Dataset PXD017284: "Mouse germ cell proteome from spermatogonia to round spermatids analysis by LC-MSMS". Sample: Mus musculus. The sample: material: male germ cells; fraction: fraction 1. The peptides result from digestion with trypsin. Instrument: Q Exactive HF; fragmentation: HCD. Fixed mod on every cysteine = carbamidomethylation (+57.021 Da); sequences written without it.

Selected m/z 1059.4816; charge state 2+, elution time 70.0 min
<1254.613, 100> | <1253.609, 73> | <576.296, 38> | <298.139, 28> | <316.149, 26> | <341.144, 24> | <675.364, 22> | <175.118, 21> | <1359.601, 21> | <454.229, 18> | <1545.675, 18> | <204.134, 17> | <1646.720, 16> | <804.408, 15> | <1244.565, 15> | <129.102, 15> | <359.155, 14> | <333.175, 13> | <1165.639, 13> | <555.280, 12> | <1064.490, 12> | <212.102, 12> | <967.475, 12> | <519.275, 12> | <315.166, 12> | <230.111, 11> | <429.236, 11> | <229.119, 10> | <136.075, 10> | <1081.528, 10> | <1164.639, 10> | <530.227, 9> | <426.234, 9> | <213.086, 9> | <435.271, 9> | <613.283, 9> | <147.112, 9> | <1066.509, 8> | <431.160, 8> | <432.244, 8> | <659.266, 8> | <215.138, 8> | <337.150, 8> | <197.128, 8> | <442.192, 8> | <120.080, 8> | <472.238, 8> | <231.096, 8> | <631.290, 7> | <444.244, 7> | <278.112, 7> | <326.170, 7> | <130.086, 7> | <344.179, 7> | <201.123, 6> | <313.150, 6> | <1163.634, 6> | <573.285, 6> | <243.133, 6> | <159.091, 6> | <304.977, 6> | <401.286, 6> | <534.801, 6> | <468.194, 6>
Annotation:
147.112 → y1 +K
204.134 → y2 +G
333.175 → y3 +E
432.244 → y4 +V
519.275 → y5 +S
576.296 → y6 +G
675.364 → y7 +V
804.408 → y8 +E
967.475 → y9 +Y
1244.565 → y11 +YN
1359.601 → y12 +D
1545.675 → y13 +W
1646.720 → y14 +T
230.111 → b3 +AGT
359.155 → b4 +E
472.238 → b5 +L
573.285 → b6 +T
129.102 → y1-H2O
130.086 → y1-NH3
315.166 → y3-H2O
316.149 → y3-NH3
1064.490 → y10-NH3
212.102 → b3-H2O
341.144 → b4-H2O
454.229 → b5-H2O
555.280 → b6-H2O
444.244 → a5
197.128 → int LT-H2O
201.123 → int EV-CO
213.086 → int TE-H2O
215.138 → int LT
229.119 → int EV
231.096 → int TE
243.133 → int EL
278.112 → int YN
326.170 → int TEL-H2O
344.179 → int TEL
136.075 → immonium Y
159.091 → immonium W
Peptide call: AGTELTWDYNYEVGSVEGK [0.99]
Monoisotopic mass: 2116.9589 Da; Error: -4.9 ppm; Intensity explained: 56%; Cleavages seen: 15 of 18; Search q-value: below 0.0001; Protein's organism: Mus musculus; Measured neutral mass: 2116.949 Da